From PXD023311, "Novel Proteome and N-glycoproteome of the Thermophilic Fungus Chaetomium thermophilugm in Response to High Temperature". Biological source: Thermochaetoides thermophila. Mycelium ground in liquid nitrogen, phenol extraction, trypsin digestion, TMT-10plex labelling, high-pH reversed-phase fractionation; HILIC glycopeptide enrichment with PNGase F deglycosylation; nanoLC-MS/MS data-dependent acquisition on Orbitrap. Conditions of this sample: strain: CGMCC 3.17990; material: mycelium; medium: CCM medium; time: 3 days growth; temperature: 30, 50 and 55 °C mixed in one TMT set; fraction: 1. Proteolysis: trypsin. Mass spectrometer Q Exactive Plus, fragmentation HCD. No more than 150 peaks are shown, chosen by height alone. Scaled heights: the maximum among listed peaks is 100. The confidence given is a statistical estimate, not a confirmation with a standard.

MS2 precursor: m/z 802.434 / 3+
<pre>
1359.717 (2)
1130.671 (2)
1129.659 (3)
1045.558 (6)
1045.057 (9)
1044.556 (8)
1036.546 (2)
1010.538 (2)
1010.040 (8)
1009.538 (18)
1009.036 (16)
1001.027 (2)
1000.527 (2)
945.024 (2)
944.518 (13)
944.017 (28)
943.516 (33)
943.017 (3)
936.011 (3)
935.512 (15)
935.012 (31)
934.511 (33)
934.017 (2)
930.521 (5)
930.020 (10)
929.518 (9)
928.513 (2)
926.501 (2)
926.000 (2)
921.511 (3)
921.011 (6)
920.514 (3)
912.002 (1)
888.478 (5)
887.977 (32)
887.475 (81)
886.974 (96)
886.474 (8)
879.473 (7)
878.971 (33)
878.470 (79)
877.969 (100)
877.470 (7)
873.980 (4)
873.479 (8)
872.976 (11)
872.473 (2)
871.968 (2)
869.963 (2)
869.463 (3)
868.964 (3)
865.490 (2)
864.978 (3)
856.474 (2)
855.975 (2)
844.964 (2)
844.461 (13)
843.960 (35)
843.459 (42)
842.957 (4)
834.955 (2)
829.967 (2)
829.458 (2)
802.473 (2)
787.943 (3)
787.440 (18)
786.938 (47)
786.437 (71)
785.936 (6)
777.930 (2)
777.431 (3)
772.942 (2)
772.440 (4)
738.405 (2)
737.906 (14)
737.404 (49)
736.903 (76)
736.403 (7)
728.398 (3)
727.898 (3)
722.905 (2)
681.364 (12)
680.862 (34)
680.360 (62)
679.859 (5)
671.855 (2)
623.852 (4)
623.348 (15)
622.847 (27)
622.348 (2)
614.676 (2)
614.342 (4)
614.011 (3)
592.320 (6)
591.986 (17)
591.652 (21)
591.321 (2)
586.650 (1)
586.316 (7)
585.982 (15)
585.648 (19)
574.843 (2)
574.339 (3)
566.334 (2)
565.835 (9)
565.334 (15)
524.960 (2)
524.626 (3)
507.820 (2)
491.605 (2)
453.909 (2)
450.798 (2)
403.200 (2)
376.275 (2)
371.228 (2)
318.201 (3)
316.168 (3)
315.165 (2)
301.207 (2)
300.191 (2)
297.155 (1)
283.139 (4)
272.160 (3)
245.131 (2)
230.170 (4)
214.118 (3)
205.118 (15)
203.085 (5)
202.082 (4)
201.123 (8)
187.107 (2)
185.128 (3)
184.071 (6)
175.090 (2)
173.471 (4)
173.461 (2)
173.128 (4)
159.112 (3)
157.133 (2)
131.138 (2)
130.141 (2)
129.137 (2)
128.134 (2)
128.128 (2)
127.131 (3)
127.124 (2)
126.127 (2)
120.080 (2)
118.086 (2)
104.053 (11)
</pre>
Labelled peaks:
- 118.086: y1+
- 205.118: y2+
- 318.201: y3+
- 301.207: b1+
- 450.798: b4++
- 507.820: b5++
- 1129.659: b6+
- 565.334: b6++
- 622.847: b7++
- 1359.717: b8+
- 680.360: b8++
- 736.903: b9++
- 786.437: b10++
- 843.459: b11++
- 886.974: b12++
- 943.516: b13++
- 1009.036: b14++
- 1044.556: b15++
- 187.107: y2-H2O+
- 300.191: y3-H2O+
- 371.228: y4-H2O+
- 727.898: b9-H2O++
- 777.431: b10-H2O++
- 877.969: b12-H2O++
- 934.511: b13-H2O++
- 1000.527: b14-NH3++
- 157.133: int(AL-CO)
- 173.128: int(SI-CO)
- 175.090: int(MA-CO)
- 184.071: int(NS-H2O)
- 185.128: int(AL)
- 201.123: int(SI)
- 202.082: int(NS)
- 203.085: int(MA)
- 214.118: int(VN)
- 245.131: int(IM)
- 272.160: int(ALS)
- 297.155: int(NSI-H2O)
- 315.165: int(NSI)
- 316.168: int(IMA)
- 403.200: int(SIMA)
- 104.053: M immonium
- 230.170: intact tag
- 126.127: reporter
- 127.124: reporter
- 127.131: reporter
- 128.128: reporter
- 128.134: reporter
- 129.137: reporter
- 130.141: reporter
- 131.138: reporter
- 565.835: b6++ isotope
- 566.334: b6++ 2nd isotope
- 623.348: b7++ isotope
- 623.852: b7++ 2nd isotope
- 680.862: b8++ isotope
- 681.364: b8++ 2nd isotope
- 728.398: b9-H2O++ isotope
- 737.404: b9++ isotope
- 737.906: b9++ 2nd isotope
- 738.405: b9++ 3rd isotope
- 777.930: b10-H2O++ isotope
- 786.938: b10++ isotope
- 787.440: b10++ 2nd isotope
- 787.943: b10++ 3rd isotope
- 843.960: b11++ isotope
- 844.461: b11++ 2nd isotope
- 844.964: b11++ 3rd isotope
- 878.470: b12-H2O++ isotope
- 878.971: b12-H2O++ 2nd isotope
- 879.473: b12-H2O++ 3rd isotope
- 887.475: b12++ isotope
- 887.977: b12++ 2nd isotope
- 888.478: b12++ 3rd isotope
- 935.012: b13-H2O++ isotope
- 935.512: b13-H2O++ 2nd isotope
- 936.011: b13-H2O++ 3rd isotope
- 944.017: b13++ isotope
- 944.518: b13++ 2nd isotope
- 945.024: b13++ 3rd isotope
- 1001.027: b14-NH3++ isotope
- 1009.538: b14++ isotope
- 1010.040: b14++ 2nd isotope
- 1010.538: b14++ 3rd isotope
- 1045.057: b15++ isotope
- 1045.558: b15++ 2nd isotope
- 1130.671: b6+ isotope
Peptide: (tmt)-ALK(tmt)ENDN(deam)DIVNSIMALSV [high]
Modified residues: a TMT 6/10/11-plex tag on the N-terminus, a TMT 6/10/11-plex tag on K3 and deamidation on N7; Intensity explained: 83%; Backbone bonds with an ion: 15 of 17; Species: Chaetomium thermophilum; Observed mass: 2404.280 Da; Residues whose order the peaks leave open: L2-E4